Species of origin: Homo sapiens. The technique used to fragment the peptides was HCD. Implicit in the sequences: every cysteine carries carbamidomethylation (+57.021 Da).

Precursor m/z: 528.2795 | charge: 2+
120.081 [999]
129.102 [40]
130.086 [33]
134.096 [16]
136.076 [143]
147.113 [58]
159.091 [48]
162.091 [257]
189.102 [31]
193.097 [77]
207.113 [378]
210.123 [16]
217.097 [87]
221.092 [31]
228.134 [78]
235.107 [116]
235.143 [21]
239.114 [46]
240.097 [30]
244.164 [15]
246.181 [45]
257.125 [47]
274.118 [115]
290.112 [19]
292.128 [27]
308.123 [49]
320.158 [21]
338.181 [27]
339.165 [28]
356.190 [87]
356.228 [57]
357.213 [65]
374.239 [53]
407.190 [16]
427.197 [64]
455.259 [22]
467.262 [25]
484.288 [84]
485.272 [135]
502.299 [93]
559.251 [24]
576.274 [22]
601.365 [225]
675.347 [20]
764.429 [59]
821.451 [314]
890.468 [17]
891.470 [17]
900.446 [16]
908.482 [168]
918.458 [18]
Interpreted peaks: immonium F at 120.08, y1-H2O at 129.10, y1-NH3 at 130.09, immonium Y at 136.08, y1 at 147.11, GY-CO internal at 193.10, a2 at 207.11, b2-H2O at 217.10, GY internal at 221.09, VQ internal at 228.13, b2 at 235.11, y2 at 246.18, QQ internal at 257.13, b3-H2O at 274.12, SGY-H2O internal at 290.11, b3 at 292.13, SGY internal at 308.12, GYV internal at 320.16, VQQ internal at 356.19, y3-H2O at 356.23, y3-NH3 at 357.21, y3 at 374.24, SGYV internal at 407.19, VQQV internal at 455.26, y4-H2O at 484.29, y4-NH3 at 485.27, y4 at 502.30, y5 at 601.37, y6 at 764.43, y7 at 821.45, y8-H2O at 890.47, y8-H2O isotope at 891.47, y8 at 908.48
Assignment: FSGYVQQVK
Confidence: 99%
Formula: C49H74N12O14
Mass error: -0.3 ppm
Explained intensity: 84%
Organism: Homo sapiens
Measured neutral mass: 1054.544 Da
Stretches of unproven order: none